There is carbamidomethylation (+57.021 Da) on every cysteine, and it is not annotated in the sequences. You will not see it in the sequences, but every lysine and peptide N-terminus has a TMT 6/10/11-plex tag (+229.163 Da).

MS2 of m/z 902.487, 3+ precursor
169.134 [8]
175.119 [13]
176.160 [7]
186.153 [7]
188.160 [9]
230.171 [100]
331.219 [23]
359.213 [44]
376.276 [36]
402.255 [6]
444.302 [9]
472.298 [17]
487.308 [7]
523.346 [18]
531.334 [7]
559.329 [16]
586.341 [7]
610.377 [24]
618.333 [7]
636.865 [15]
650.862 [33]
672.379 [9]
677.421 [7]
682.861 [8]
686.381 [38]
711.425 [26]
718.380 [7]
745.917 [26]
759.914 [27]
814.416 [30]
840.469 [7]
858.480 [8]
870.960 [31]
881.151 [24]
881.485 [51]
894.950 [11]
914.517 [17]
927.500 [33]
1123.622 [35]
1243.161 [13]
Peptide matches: {"ELSM(+15.99)GDKEAFPVSETSFK": 0.99}
Modified residues: oxidation on M4
Chemical formula: C112[13C]12H196N23[15N]3O38S
Calculated mass: 2704.4238 Da
Intensity explained: 65%
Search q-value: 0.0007
Source protein: TBC1 domain family member 1 (Tbc1d1, Q60949)
Residues: 538-555
Species: Mus musculus
Observed mass: 2704.439 Da
Order not shown by the fragments: M4-D6, K7-E8, P11-V12
Fragment ions:
* 230.171 = intact tag
* 331.219 = a1
* 359.213 = b1
* 376.276 = y1
* 444.302 = a2
* 472.298 = b2
* 487.308 = KE internal
* 523.346 = y2
* 531.334 = a3
* 559.329 = b3
* 610.377 = y3
* 682.861 = b8²⁺
* 711.425 = y4
* 718.380 = b9²⁺
* 814.416 = b6-CH4SO
* 840.469 = y5
* 881.151 = precursor-CH4SO³⁺
* 881.485 = precursor-CH4SO³⁺ iso1
* 914.517 = y12²⁺
* 927.500 = y6
* 1123.622 = y8

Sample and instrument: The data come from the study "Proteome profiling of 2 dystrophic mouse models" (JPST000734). The origin of the sample is Mus musculus. Conditions of this sample: strain: C57BL/6 background; material: tibialis anterior muscle; health: mixed: healthy and Duchenne muscular dystrophy models; time: 80 weeks of age; multiplexed genotypes: wild type, mdx, mdx52 (3 mice each); fraction: IEF fraction 41. Proteins were cut into peptides with trypsin. MS/MS on Q Exactive, fragmentation by HCD.